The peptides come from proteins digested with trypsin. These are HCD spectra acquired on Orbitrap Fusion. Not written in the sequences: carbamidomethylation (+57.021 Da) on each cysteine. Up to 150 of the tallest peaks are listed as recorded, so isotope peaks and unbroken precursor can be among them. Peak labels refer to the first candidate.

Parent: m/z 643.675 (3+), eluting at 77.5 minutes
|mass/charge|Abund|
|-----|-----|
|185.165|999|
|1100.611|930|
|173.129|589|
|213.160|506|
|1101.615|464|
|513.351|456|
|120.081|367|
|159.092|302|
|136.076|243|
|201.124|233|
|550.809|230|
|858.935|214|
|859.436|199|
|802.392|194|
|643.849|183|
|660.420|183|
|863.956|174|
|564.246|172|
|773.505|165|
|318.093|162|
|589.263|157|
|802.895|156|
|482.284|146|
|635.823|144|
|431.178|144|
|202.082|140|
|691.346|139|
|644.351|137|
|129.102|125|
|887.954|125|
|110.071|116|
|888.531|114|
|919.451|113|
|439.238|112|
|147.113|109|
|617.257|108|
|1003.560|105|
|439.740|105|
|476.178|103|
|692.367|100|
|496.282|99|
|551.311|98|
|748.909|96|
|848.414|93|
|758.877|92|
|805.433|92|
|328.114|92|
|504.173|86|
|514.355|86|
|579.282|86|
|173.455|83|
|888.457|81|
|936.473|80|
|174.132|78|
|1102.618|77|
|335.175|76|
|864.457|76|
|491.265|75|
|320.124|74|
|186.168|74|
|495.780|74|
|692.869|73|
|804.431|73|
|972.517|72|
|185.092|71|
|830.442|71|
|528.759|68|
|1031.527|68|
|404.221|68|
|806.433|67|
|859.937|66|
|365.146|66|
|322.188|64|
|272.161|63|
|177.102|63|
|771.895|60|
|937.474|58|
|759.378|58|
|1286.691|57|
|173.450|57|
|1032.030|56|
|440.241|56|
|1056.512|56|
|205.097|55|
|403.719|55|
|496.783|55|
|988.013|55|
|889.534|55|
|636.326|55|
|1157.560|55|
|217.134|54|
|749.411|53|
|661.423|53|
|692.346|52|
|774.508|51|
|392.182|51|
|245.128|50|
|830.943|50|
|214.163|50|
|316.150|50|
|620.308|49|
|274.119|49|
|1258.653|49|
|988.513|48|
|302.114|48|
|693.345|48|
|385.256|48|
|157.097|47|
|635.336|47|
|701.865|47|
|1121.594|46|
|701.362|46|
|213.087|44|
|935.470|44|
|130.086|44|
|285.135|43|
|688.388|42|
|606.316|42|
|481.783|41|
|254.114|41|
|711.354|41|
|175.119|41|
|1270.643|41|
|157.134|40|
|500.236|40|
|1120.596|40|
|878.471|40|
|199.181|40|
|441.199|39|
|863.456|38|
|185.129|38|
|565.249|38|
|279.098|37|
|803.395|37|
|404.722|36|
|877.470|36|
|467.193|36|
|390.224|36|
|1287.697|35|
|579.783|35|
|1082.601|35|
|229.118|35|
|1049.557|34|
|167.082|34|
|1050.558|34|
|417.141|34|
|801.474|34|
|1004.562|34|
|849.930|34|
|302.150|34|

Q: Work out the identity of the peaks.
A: 147.113 -> y1 | 513.351 -> y4 | 660.420 -> y5 | 773.505 -> y6 | 888.531 -> y7 | 1003.560 -> y8 | 1100.611 -> y9 | 550.809 -> y9^2 | 1286.691 -> y10 | 701.362 -> y11^2 | 758.877 -> y12^2 | 802.392 -> y13^2 | 858.935 -> y14^2 | 213.160 -> b2 | 129.102 -> y1-H2O | 130.086 -> y1-NH3 | 1082.601 -> y9-H2O | 635.336 -> y10-NH3^2 | 849.930 -> y14-H2O^2 | 185.165 -> a2 | 173.129 -> int LS-CO | 185.092 -> int PD-CO | 201.124 -> int LS | 213.087 -> int PD | 217.134 -> int FP-CO | 229.118 -> int DL | 245.128 -> int FP | 274.119 -> int DW-CO | 302.114 -> int DW | 316.150 -> int LSD | 318.093 -> int SDD | 328.114 -> int PDD | 417.141 -> int DDW | 431.178 -> int LSDD | 441.199 -> int PDDL | 504.173 -> int SDDW | 120.081 -> immonium F | 159.092 -> immonium W | 174.132 -> int LS-CO iso1 | 186.168 -> a2 iso1 | 214.163 -> b2 iso1 | 514.355 -> y4 iso1 | 551.311 -> y9^2 iso1 | 661.423 -> y5 iso1 | 701.865 -> y11^2 iso1 | 759.378 -> y12^2 iso1 | 774.508 -> y6 iso1 | 802.895 -> y13^2 iso1 | 803.395 -> y13^2 iso2 | 859.436 -> y14^2 iso1 | 859.937 -> y14^2 iso2 | 889.534 -> y7 iso1 | 1004.562 -> y8 iso1 | 1101.615 -> y9 iso1 | 1102.618 -> y9 iso2 | 1287.697 -> y10 iso1

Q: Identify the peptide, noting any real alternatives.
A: LVLSDDWPDDLFPLRK [0.99]

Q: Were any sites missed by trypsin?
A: 1, namely after R15.

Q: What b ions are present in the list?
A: b2.

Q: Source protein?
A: Hydrogenase-4 component G, large subunit (hyfG, A0AA86ANG5, Sulfurospirillum multivorans), residues 140 to 155.

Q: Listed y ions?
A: y1, y4, y5, y6, y7, y8, y9, y10, y11, y12, y13 and y14.